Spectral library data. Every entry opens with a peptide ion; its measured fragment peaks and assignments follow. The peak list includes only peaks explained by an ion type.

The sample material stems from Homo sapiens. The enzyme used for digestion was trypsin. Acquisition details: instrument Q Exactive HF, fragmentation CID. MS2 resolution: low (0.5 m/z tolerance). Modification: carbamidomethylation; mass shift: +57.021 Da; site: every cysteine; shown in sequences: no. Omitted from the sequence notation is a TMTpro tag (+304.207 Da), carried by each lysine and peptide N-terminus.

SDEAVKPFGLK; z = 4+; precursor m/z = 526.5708
403.91	163	b5^2+
433.50	874	y5^2+
451.31	177	y1
452.30	27	y1 13C
507.31	30	b2
564.45	61	y2
620.02	999	b6^2+
649.51	49	y6^2+
707.32	74	b4
770.53	24	b9^2+
806.42	36	b5
865.55	182	y5
866.54	67	y5 13C
ID confidence: confident, 99%

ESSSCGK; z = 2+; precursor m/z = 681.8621
406.27	150	a1
434.35	620	b1
451.33	140	y1
508.31	250	y2
521.26	228	b2
608.37	216	b3
668.38	271	y3
672.96	999	precursor-H2O^2+
755.40	304	y4
842.43	239	y5
855.40	148	b5
929.48	936	y6
930.45	172	y6 13C
ID confidence: confident, 99%

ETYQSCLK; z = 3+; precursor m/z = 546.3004
406.41	145	y4^2+
413.80	299	b4^2+
433.33	139	y1-H2O
448.30	118	b5-H2O^2+
451.32	999	y1
452.39	172	y1 13C
457.24	159	b5^2+
537.47	541	b6^2+
564.40	386	y2
565.34	83	y2 13C
593.83	359	b7^2+
698.35	102	b3
826.42	141	b4
ID confidence: probable, 90%
Next best: TEYQSLCK [unlikely, 10%]